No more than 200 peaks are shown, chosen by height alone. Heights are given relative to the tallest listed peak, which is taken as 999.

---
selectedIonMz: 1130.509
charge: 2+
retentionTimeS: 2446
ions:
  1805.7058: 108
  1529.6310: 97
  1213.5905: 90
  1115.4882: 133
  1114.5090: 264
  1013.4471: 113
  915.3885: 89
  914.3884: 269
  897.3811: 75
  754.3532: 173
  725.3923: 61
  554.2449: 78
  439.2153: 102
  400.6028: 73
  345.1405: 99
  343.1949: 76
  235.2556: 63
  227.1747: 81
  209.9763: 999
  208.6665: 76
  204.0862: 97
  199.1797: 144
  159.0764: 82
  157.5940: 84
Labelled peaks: y3 +YEK at 439.2153, y4 +D at 554.2449, y6 +SL at 754.3532, y7 +C[Carbamidomethyl] at 914.3884, y8 +V at 1013.4471, y9 +T at 1114.5090, y10 +V at 1213.5905, b2 +LI at 227.1747, y7-NH3 at 897.3811, a2 at 199.1797, internal-TG at 159.0764, internal-ITGA at 343.1949, internal-TGAD at 345.1405, y7 iso1 at 915.3885
Sequence: LITGADC[Carbamidomethyl]SNDVTVC[Carbamidomethyl]SLDYEK (confidence 0.90)
Modified residues: carbamidomethylation on C7 and carbamidomethylation on C14 | Molecular formula: C93H150N24O37S2 | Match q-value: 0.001 | From protein: Uncharacterized protein (DDB_G0285923, Q54MI4) | Position in protein: 549-568 | Protein's organism: Dictyostelium discoideum

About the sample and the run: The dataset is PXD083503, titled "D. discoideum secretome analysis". Biological source: Dictyostelium discoideum. Experimental condition: material: culture supernatant (secretome); treatment: starvation; time: 6 h; medium: phosphate buffer-sorbitol with 100 µM CaCl2. The digesting enzyme was trypsin. The experiment used Q Exactive as its mass spectrometer.